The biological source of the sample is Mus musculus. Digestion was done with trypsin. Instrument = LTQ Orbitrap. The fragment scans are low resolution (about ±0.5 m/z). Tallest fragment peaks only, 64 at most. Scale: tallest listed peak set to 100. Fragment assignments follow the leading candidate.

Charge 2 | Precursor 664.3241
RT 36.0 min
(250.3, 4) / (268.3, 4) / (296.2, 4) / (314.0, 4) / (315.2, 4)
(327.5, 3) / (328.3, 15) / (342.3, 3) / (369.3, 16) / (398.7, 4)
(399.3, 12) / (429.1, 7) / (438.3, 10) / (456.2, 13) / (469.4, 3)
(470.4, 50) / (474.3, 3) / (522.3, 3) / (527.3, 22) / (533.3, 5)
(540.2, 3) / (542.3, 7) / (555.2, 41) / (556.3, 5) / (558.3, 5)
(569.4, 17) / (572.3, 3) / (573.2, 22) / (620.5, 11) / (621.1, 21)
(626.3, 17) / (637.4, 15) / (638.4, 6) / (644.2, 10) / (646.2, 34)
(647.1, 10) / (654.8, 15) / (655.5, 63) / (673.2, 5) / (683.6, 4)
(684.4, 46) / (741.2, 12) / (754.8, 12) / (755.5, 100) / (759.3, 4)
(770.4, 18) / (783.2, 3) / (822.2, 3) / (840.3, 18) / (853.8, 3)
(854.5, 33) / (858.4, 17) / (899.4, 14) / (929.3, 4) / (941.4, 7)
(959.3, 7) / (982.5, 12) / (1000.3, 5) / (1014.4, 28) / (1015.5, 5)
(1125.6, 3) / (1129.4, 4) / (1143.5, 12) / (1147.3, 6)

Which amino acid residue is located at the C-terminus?
R (arginine).

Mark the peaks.
268.3 -> y2 +SR(+6.02), 369.3 -> y3 +T, 470.4 -> y4 +T, 569.4 -> y5 +V, 684.4 -> y6 +D, 755.5 -> y7 +A, 854.5 -> y8 +V, 982.5 -> y9 +Q, 542.3 -> y10(2+) +T, 474.3 -> b4, 573.2 -> b5 +V, 644.2 -> b6 +A, 759.3 -> b7 +D, 858.4 -> b8 +V, 250.3 -> y2-H2O, 456.2 -> b4-H2O, 555.2 -> b5-H2O, 626.3 -> b6-H2O, 941.4 -> b9-H2O, 655.5 -> precursor-H2O(2+)

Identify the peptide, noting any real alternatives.
EDTQVADVTTSR(+6.02)
Est. probability: 99%